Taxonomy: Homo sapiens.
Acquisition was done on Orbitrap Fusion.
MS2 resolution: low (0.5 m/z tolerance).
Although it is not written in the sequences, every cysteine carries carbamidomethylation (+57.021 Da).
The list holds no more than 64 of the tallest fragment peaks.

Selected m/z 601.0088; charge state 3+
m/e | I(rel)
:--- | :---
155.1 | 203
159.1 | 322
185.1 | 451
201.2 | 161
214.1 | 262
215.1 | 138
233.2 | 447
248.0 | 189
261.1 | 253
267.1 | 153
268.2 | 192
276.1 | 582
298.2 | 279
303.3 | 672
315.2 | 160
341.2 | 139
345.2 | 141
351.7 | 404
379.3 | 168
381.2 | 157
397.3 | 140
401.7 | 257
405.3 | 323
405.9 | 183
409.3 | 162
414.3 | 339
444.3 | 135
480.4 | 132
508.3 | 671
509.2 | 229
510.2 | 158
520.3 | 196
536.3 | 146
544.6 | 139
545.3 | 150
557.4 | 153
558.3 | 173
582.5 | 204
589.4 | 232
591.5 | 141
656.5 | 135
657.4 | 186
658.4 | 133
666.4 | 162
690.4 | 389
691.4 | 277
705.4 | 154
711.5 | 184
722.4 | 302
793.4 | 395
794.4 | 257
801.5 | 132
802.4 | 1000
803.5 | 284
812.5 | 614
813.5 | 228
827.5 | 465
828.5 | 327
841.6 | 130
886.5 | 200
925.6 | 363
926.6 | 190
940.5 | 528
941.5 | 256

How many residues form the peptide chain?
Peptide length = 17 residues.

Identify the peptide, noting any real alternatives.
HEAAVPPLAIPSAR[Label:13C(6)15N(4)]PEK[Label:13C(6)15N(2)] (prob. 98%)

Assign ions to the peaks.
155.1 is y1, 267.1 is b2, 303.3 is b6²⁺, 351.7 is b7²⁺, 381.2 is y3, 409.3 is b4, 508.3 is b5, 509.2 is b5 M+1, 705.4 is y6, 802.4 is y7, 803.5 is y7 M+1, 886.5 is b9